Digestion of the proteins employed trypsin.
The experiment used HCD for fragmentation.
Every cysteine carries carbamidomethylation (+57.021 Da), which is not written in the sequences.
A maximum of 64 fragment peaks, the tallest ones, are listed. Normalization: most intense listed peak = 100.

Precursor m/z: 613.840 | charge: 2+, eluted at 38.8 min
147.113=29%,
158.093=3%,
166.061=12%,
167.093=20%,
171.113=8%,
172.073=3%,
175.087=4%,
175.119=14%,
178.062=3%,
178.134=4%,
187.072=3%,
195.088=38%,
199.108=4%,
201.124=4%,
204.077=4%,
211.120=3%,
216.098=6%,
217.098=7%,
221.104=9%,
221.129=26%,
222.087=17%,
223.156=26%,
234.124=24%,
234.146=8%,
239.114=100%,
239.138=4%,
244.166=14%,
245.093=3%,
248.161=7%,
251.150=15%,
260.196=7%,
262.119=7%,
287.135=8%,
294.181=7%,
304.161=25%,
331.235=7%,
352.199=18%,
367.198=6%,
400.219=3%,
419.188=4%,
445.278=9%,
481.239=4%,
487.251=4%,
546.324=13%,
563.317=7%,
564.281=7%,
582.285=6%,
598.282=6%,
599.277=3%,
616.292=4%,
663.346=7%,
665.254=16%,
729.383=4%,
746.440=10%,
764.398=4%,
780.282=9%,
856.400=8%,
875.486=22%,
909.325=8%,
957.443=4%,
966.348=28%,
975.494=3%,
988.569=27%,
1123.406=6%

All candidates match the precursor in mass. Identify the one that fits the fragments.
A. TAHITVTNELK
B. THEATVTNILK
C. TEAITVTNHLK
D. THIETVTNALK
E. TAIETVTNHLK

Pick D, THIETVTNALK. b and y ions with a match: 4 for A, 5 for B, 3 for C, 13 for D and 3 for E.

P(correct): 0.99
Marked peaks: y1 (147.11); y2 (260.20); y3 (331.24); y4 (445.28); y5 (546.32); y7 (746.44); y8 (875.49); y9 (988.57); y10++ (563.32); b2 (239.11); b3 (352.20); b4 (481.24); b5 (582.29); b2-H2O (221.10); b5-H2O (564.28); b6-H2O (663.35); b7-H2O (764.40); a2 (211.12); int(TNA) (287.14); int(TNAL) (400.22)